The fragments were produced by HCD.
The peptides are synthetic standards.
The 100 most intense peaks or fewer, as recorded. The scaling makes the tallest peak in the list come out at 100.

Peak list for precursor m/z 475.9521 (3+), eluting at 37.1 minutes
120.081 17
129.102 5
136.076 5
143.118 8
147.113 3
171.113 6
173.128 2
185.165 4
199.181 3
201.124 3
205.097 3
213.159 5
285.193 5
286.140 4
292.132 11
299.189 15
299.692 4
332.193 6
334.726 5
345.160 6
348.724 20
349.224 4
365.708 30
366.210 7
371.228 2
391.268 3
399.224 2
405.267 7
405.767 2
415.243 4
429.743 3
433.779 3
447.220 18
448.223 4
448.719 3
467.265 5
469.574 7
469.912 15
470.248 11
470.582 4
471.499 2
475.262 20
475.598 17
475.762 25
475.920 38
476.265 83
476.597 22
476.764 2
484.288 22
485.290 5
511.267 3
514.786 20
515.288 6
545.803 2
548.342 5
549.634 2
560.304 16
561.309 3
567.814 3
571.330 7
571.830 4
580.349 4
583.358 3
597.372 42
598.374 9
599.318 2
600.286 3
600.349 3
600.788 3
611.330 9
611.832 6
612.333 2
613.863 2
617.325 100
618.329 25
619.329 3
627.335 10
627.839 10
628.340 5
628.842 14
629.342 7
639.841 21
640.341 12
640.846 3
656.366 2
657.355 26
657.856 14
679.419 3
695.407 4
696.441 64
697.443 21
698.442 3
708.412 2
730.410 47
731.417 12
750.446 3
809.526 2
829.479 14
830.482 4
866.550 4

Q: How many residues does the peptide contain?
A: The peptide is 14 residues long.

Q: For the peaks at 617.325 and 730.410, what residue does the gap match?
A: The difference is 113.085, which corresponds to leucine or isoleucine (L/I), residue mass 113.084.

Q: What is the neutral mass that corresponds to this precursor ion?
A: 1424.834 Da [(m/z − 1.00728) × 3].

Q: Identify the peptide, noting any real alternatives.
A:
1. NKQILVLGLDGAGK (confidence 0.99)

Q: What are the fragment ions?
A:
147.113  y1
332.193  y4
447.220  y5
560.304  y6
617.325  y7
730.410  y8
365.708  y8^2
829.479  y9
415.243  y9^2
484.288  b4
597.372  b5
299.189  b5^2
696.441  b6
348.724  b6^2
809.526  b7
405.267  b7^2
866.550  b8
433.779  b8^2
129.102  y1-H2O
599.318  y7-H2O
467.265  b4-NH3
580.349  b5-NH3
679.419  b6-NH3
143.118  internal-LG-CO
171.113  internal-LG
185.165  internal-LV-CO
213.159  internal-LV
286.140  internal-GLD
399.224  internal-LGLD
299.692  b5^2 13C
349.224  b6^2 13C
366.210  y8^2 13C
405.767  b7^2 13C
448.223  y5 13C
485.290  b4 13C
561.309  y6 13C
598.374  b5 13C
618.329  y7 13C
619.329  y7 13C2
697.443  b6 13C
698.442  b6 13C2
731.417  y8 13C
830.482  y9 13C